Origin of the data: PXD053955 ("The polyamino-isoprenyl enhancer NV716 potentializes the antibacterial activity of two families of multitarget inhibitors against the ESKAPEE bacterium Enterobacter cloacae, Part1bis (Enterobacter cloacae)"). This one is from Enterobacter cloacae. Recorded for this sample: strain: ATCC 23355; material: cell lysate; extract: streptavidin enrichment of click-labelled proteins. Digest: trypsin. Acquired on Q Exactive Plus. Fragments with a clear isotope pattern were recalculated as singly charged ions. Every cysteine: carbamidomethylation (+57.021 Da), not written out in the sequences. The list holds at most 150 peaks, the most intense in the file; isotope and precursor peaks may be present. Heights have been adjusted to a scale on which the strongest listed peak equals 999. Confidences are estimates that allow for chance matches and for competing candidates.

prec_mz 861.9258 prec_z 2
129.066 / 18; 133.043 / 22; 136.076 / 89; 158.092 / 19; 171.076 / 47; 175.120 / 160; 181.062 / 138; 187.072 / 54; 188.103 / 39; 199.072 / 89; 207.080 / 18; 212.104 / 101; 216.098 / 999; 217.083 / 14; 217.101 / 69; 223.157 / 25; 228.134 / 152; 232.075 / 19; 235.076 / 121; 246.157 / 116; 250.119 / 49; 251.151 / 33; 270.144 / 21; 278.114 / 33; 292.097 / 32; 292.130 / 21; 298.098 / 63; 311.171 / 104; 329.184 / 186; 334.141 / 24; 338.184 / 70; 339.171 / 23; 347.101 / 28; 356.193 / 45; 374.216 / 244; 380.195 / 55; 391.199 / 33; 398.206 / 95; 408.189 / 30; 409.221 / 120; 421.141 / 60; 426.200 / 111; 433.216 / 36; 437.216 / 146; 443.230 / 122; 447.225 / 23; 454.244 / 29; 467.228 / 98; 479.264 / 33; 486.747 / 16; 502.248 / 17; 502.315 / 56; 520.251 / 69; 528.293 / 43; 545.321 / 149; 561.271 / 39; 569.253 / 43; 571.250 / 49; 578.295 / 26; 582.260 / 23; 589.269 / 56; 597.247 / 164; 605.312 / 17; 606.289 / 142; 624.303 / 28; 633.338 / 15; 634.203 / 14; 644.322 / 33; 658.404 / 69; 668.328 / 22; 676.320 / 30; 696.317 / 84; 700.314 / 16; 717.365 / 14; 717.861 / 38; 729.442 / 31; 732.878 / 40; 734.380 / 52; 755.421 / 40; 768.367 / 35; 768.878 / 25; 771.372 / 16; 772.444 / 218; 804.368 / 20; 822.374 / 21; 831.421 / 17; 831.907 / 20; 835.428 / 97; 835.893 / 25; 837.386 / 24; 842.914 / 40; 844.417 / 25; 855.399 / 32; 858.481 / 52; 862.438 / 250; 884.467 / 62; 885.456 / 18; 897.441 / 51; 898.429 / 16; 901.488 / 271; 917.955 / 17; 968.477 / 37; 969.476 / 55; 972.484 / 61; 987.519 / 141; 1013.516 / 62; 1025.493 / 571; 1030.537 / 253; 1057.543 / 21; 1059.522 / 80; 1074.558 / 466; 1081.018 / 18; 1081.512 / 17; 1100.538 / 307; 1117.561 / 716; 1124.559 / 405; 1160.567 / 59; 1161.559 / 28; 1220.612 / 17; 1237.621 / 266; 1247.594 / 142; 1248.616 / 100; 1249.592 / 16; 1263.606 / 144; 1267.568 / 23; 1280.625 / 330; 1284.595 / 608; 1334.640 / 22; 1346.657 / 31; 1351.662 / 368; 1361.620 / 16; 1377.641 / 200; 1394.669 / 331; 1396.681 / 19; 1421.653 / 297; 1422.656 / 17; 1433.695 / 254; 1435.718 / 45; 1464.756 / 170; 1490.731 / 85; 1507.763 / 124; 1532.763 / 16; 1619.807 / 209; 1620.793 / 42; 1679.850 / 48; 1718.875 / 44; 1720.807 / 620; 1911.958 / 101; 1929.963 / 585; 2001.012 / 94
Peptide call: SQLNYSEENLK(+43.01)QAR, probability 90%
Formula: C71H115N23O27; Theoretical neutral mass: 1721.8333 Da; Precursor error: +2.2 ppm; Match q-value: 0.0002; Neutral mass: 1721.837 Da
Peak identities: 136.076 immonium Y, 158.092 y1-NH3+, 175.120 y1+, 188.103 a2+, 199.072 b2-NH3+, 216.098 b2+, 217.083 internal SE, 217.101 b2+ iso1, 228.134 internal LN, 246.157 y2+, 250.119 internal NY-CO, 278.114 internal NY, 311.171 b3-H2O+, 329.184 b3+, 356.193 internal QLN, 374.216 y3+, 391.199 internal LNY, 426.200 b4-NH3+, 443.230 b4+, 528.293 y4-NH3+, 545.321 y4+, 578.295 a5+, 589.269 b5-NH3+, 606.289 b5+, 658.404 y5+, 755.421 y6-NH3+, 772.444 y6+, 822.374 b7+, 884.467 y7-NH3+, 901.488 y7+, 1030.537 y8+, 1100.538 y9-NH3+, 1117.561 y9+, 1263.606 y10-NH3+, 1280.625 y10+, 1377.641 y11-NH3+, 1394.669 y11+, 1490.731 y12-NH3+, 1507.763 y12+